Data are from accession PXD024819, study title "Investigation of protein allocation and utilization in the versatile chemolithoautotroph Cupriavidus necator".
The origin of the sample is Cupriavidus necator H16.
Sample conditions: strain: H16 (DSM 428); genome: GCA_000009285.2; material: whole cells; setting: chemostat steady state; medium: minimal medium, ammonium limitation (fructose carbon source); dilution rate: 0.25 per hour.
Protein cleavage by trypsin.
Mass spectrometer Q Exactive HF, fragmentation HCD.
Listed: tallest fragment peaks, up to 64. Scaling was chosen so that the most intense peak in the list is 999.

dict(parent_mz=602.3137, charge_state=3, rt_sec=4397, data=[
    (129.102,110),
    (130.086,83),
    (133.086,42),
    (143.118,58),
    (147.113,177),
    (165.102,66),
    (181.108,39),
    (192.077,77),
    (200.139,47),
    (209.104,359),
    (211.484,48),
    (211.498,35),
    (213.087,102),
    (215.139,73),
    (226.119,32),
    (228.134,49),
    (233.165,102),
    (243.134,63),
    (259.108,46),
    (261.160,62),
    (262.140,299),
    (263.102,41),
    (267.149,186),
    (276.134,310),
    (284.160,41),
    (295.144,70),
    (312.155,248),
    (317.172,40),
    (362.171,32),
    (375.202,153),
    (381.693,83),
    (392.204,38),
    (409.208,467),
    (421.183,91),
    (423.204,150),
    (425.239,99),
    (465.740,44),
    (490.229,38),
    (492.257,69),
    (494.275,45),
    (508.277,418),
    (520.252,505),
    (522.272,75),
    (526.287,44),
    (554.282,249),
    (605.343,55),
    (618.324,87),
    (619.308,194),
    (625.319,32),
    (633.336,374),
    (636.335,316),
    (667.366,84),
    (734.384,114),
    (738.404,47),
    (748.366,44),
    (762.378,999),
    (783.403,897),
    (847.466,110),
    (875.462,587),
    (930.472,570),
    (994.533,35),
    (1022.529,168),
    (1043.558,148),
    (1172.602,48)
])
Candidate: AHPDVLELFFQVFDK
Estimated confidence: very strong, 99%
Formula: C87H125N19O23
Precursor error: -0.2 ppm
Share of listed intensity explained: 94%
Bond coverage: 12 of 14
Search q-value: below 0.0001
Protein: ATP-dependent protease Clp, ATPase subunit (clpB2, Q0JYG4)
Location: 719-733
Measured neutral mass: 1803.919 Da
Residues the ladder does not order: A1-H2, P3-D4
Interpreted peaks:
y1 147.113
y2 262.140
y3 409.208
y4 508.277
y5 636.335
y6 783.403
y6^2+ 392.204
y7 930.472
y7^2+ 465.740
y8 1043.558
y9 1172.602
b2 209.104
b4 421.183
b5 520.252
b6 633.336
b6^2+ 317.172
b7 762.378
b7^2+ 381.693
b8 875.462
b9 1022.529
y1-H2O 129.102
y1-NH3 130.086
y5-H2O 618.324
y5-NH3 619.308
a2 181.108
a5 492.257
a6 605.343
a7 734.384
a8 847.466
a9 994.533
int QV-CO 200.139
int PD 213.087
int LE-CO 215.139
int QV 228.134
int LF-CO 233.165
int LE 243.134
int LF 261.160
int FD 263.102
int FF-CO 267.149
int FQ 276.134
int FF 295.144
int PDV 312.155
int VFD 362.171
int FQV 375.202
int FFQ 423.204
int PDVL 425.239
int QVFD 490.229
int FFQV 522.272
int PDVLE 554.282
int PDVLEL 667.366